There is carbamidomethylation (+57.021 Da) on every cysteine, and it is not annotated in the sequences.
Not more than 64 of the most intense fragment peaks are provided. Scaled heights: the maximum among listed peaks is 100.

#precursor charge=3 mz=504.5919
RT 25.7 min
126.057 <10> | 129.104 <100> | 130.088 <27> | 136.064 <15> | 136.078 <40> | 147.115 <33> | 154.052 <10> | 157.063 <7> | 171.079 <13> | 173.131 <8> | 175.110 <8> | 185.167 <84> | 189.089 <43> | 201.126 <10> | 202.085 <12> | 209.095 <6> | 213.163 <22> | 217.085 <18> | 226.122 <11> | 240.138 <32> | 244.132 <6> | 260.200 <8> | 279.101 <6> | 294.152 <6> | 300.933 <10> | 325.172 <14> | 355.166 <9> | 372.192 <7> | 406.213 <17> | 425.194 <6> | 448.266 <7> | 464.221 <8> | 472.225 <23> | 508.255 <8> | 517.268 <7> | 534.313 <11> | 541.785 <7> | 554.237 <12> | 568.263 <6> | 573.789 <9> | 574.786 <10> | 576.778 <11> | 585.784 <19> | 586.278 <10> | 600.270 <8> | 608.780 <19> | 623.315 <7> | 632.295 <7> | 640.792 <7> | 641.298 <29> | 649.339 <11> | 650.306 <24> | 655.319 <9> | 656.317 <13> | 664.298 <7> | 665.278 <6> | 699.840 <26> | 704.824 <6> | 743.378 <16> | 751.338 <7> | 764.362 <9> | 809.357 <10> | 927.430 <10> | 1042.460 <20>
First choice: LVEKDYDDKGW(+15.99)K (moderate, 75%)
Neutral mass: 1510.754 Da
Fragment ions: 129.104 y1-H2O, 185.167 a2, 136.078 immonium Y, 147.115 y1, 641.298 y10-H2O++, 130.088 y1-NH3, 699.840 y11++, 650.306 y10++, 213.163 b2, 1042.460 y8, 585.784 y9++, 406.213 y3, 325.172 y5++, 649.339 y5, 534.313 y4, 576.778 y9-H2O++, 927.430 y7, 764.362 y6, 464.221 y7++, 279.101 internal DY, 244.132 internal KD

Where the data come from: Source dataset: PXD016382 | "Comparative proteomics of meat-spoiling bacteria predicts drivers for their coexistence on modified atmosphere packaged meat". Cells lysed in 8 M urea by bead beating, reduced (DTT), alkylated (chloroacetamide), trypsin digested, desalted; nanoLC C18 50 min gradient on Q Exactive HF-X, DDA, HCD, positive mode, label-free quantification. Recorded for this sample: material: bacterial cells; medium: meat simulation medium; time: exponential growth phase. Cleavage enzyme: trypsin. MS instrument: Q Exactive HF-X | fragmentation: HCD.